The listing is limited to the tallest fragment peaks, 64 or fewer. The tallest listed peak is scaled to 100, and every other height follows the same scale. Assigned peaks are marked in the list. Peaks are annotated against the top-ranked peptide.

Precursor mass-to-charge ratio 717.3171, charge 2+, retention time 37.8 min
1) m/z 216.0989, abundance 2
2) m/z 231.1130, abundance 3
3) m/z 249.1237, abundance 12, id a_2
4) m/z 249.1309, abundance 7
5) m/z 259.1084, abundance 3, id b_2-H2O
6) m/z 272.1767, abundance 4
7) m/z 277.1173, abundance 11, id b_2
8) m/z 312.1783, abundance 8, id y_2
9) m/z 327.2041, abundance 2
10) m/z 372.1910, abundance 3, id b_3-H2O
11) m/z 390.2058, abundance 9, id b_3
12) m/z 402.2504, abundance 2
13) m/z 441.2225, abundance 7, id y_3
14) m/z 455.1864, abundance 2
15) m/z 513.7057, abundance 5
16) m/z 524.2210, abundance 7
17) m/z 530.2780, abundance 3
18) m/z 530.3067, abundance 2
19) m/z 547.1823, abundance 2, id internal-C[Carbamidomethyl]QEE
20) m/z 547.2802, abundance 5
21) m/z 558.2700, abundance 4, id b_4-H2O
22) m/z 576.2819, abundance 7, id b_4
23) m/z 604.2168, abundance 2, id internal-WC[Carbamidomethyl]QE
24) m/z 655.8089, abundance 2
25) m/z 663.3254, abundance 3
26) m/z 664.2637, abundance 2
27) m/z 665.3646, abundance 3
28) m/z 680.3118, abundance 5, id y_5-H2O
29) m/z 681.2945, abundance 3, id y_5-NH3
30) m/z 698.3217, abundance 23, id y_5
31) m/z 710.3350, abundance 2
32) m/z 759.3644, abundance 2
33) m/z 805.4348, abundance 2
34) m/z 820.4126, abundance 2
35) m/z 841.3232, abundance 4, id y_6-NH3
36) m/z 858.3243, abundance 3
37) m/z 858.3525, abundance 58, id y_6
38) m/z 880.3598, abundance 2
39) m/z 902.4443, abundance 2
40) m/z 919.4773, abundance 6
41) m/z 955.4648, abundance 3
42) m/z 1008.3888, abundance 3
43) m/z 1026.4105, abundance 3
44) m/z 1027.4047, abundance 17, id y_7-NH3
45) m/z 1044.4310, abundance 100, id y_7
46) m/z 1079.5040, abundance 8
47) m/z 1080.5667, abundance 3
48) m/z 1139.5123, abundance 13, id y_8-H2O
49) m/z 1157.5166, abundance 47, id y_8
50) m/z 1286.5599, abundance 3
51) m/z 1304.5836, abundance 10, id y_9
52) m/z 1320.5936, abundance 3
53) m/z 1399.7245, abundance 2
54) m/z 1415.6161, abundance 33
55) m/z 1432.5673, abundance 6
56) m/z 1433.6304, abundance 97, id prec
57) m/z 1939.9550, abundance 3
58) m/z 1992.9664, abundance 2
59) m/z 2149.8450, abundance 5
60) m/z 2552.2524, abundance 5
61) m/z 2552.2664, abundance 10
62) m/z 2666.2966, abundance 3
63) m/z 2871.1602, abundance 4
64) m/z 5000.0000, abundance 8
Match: EFIWC[Carbamidomethyl]QEEHR
Conf.: near certain
Calculated monoisotopic mass: 1432.6194 Da | Precursor error: +0.2 ppm | Share of listed intensity explained: 71% | Cleavages seen: 7 of 9 | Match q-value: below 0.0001

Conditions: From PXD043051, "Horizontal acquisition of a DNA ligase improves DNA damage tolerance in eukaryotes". Taxonomy: Adineta vaga. Protein digestion was performed with trypsin. Instrument used: timsTOF Pro.